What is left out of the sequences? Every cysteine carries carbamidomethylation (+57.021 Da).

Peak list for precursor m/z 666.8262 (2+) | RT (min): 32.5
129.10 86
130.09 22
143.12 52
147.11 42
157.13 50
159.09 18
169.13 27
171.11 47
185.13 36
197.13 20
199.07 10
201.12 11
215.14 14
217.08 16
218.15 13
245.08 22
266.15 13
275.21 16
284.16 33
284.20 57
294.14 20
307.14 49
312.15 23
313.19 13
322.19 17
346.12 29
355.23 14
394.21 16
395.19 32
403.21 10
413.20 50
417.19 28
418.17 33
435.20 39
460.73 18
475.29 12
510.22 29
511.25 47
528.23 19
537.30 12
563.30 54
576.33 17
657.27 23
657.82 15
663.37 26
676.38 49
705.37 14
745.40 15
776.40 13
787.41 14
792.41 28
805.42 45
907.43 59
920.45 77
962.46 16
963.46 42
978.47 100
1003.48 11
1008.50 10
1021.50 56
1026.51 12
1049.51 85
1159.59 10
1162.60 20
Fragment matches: 129.10 is y1-H2O; 920.45 is y7; 1021.50 is y8; 563.30 is y4; 413.20 is b4; 307.14 is y2; 676.38 is y5; 511.25 is y8²⁺; 805.42 is y6; 147.11 is y1; 435.20 is y3; 284.16 is a3; 418.17 is y3-NH3; 395.19 is b4-H2O; 346.12 is internal-TDE; 510.22 is b5-H2O; 417.19 is y3-H2O; 312.15 is b3; 657.27 is b6; 130.09 is y1-NH3; 245.08 is internal-DE; 294.14 is b3-H2O; 197.13 is internal-IT-H2O; 528.23 is b5; 460.73 is y7²⁺; 394.21 is y6-H2O²⁺; 217.08 is internal-TD; 657.82 is precursor-H2O²⁺; 787.41 is y6-H2O; 215.14 is internal-IT; 1026.51 is b9; 1003.48 is y8-H2O; 201.12 is internal-SI; 403.21 is y6²⁺; 1008.50 is b9-H2O; 199.07 is b2
Peptide call: [Gln->pyro-Glu]-QSITDELKQCK [0.99]
Chemical formula: C55H93N15O21S
Theoretical neutral mass: 1331.6391 Da
Precursor error: -1.0 ppm
Explained intensity: 56%
Species: Homo sapiens
Precursor neutral mass: 1331.638 Da
Order taken from the database: Q1-S2
Probably mixed in: GILAADESTGSIAK, 2+, precursor 666.85. Ions: 171.11 is b2; 218.15 is y2; 284.20 is b3; 355.23 is b4; 475.29 is y5; 576.33 is y6; 663.37 is y7; 792.41 is y8; 907.43 is y9; 978.47 is y10; 1049.51 is y11; 1162.60 is y12

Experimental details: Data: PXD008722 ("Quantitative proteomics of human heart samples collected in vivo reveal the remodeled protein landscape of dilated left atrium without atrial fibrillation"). Biological source: Homo sapiens. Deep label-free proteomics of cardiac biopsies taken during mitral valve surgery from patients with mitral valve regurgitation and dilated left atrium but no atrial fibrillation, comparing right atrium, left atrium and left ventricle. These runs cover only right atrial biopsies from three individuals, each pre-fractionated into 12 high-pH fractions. The peptides result from digestion with trypsin. MS instrument: Q Exactive | fragmentation: HCD.